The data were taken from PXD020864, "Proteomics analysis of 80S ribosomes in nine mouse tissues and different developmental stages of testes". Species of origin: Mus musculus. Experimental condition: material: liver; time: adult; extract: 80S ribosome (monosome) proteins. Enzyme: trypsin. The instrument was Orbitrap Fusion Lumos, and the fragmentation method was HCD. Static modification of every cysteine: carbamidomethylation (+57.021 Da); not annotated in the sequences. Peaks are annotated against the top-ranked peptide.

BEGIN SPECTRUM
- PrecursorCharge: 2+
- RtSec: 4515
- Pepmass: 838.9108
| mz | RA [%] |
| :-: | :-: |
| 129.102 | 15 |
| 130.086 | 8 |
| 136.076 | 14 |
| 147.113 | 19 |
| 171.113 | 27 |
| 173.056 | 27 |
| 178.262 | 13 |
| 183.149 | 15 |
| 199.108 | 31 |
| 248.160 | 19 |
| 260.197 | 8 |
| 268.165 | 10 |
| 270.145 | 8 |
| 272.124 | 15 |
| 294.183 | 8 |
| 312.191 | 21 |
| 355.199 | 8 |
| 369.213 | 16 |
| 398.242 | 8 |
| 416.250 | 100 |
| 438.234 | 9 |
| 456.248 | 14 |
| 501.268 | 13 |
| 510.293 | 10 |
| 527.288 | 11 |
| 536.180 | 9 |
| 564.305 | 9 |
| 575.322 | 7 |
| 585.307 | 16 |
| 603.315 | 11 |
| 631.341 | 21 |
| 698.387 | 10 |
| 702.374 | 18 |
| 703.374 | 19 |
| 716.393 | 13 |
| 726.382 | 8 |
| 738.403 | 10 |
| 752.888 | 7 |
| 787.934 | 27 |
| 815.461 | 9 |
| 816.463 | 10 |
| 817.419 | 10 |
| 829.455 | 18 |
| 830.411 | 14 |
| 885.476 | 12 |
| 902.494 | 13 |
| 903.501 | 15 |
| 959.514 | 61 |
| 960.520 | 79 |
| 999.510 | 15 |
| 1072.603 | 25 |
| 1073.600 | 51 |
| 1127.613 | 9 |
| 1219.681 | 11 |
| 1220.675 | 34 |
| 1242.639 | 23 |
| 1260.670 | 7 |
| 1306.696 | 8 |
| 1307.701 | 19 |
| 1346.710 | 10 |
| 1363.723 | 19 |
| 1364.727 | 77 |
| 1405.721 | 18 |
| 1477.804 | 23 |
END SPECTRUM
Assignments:
y1-18 129.102
y1-17 130.086
immonium Y 136.076
y1 147.113
b1 173.056
y2 260.197
b2 272.124
y4 510.293
y9^2 564.305
y6 738.403
y12^2 752.888
y7 885.476
y8 999.510
y9 1127.613
y10 1242.639
Peptide call: [+43.0058]-EVYDKNFLDSYIK [90%]
Molecular formula: C77H113N17O25; Calculated monoisotopic mass: 1675.8094 Da; Explained intensity: 16%; Source protein: Retinol dehydrogenase 7 (Rdh7, O88451); Residues: 235-247; Residues whose order the peaks leave open: L8-D9, S10-Y11